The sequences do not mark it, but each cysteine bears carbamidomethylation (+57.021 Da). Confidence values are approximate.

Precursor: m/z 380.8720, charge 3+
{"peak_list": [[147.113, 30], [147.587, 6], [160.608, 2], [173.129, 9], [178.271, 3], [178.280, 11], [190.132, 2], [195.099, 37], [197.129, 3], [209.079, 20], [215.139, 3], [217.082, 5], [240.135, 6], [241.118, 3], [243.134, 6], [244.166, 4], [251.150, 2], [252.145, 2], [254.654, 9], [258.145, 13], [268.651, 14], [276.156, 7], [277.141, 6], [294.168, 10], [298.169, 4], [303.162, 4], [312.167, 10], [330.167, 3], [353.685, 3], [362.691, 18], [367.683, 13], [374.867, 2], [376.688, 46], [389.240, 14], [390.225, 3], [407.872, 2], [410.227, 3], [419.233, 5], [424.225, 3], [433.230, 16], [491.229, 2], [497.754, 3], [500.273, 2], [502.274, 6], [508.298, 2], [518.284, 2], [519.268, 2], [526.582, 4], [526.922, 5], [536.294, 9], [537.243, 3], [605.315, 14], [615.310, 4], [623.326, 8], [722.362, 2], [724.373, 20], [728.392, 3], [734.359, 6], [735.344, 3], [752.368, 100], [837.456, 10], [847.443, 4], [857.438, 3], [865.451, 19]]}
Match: HRIESELEK (99%)
Mods: none
Calculated monoisotopic mass: 1139.5935 Da
Precursor mass error: +0.6 ppm
Observed mass: 1139.594 Da
Order not fixed by the main ion series: none
Peak assignments: y1 147.113, y2 276.156, y3 389.240, y4 518.284, y5 605.315, y5++ 303.162, y6 734.359, y6++ 367.683, y7 847.443, y7++ 424.225, y8++ 502.274, b2 294.168, b2++ 147.587, b4 536.294, b4++ 268.651, b5 623.326, b5++ 312.167, b6 752.368, b6++ 376.688, b7 865.451, b7++ 433.230, b8++ 497.754, y2-H2O 258.145, y4-H2O 500.273, b2-NH3 277.141, b3-NH3 390.225, b4-NH3 519.268, b6-NH3 735.344, a4 508.298, a6 724.373, a7 837.456, p-H2O+++ 374.867, int(IE-CO) 215.139, int(ES) 217.082, int(IE) 243.134, int(IES) 330.167

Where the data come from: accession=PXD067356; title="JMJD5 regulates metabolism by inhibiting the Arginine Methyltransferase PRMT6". The study covers Homo sapiens and Mus musculus. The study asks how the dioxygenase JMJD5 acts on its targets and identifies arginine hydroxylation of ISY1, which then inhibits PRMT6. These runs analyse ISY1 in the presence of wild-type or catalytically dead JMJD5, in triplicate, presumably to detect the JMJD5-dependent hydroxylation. Experimental condition: genotype: JMJD5 wild type. Protein digestion was performed with trypsin. Data were collected with HCD fragmentation on Orbitrap Fusion Lumos.